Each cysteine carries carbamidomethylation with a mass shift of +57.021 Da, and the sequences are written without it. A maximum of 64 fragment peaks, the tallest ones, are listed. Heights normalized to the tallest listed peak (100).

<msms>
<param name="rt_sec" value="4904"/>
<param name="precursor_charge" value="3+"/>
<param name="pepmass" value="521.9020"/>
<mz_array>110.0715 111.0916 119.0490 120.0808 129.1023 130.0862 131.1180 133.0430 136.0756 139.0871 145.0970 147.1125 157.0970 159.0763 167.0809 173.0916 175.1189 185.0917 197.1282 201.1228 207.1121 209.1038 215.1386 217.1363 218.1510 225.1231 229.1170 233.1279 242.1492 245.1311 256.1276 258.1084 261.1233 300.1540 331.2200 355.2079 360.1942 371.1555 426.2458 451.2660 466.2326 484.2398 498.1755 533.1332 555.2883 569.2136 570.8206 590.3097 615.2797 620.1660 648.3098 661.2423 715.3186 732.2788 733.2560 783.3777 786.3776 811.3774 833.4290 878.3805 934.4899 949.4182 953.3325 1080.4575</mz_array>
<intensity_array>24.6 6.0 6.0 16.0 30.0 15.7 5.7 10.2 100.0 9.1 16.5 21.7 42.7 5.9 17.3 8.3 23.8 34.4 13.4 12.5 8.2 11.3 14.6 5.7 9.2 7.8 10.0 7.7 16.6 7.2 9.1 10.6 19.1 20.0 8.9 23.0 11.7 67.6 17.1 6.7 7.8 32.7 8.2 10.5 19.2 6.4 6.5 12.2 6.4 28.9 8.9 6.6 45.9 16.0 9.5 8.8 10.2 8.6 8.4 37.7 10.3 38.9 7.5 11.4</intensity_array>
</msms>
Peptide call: [+42.0106]-AAADLMAYCEAHAK (very likely, 90%)
Modifications: acetylation on the N-terminus; Calculated mass: 1562.6857 Da; Precursor mass error: -1.0 ppm; Bond coverage: 12 of 13; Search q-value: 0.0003; From protein: Guanine nucleotide-binding protein G(I)/G(S)/G(O) subunit gamma-2 (Gng2, P63213); Position in protein: 33-46; Species: Mus musculus; Measured neutral mass: 1562.684 Da; Order taken from the database: A1-A2
Assignments:
147.1125: y1
218.1510: y2
355.2079: y3
426.2458: y4
555.2883: y5
715.3186: y6
878.3805: y7
949.4182: y8
1080.4575: y9
185.0917: b2
256.1276: b3
371.1555: b4
484.2398: b5
615.2797: b6
129.1023: y1-H2O
130.0862: y1-NH3
201.1228: y2-NH3
167.0809: b2-H2O
466.2326: b5-H2O
157.0970: a2
209.1038: int AH
217.1363: int LM-CO
229.1170: int DL
245.1311: int LM
258.1084: int AAD
300.1540: int ADL
498.1755: int CEAH
110.0715: imm(H)
133.0430: imm(C(cam))
136.0756: imm(Y)

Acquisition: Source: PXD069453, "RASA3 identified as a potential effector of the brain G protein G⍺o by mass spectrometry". The material is from Mus musculus. The sample: material: whole brain lysate immunoprecipitate; treatment: anti-Gαo IP, GDP; dose: 100 µM nucleotide; extract: gel plug in-gel tryptic digest. Digestion of the proteins employed trypsin. Instrument used: Q Exactive Plus.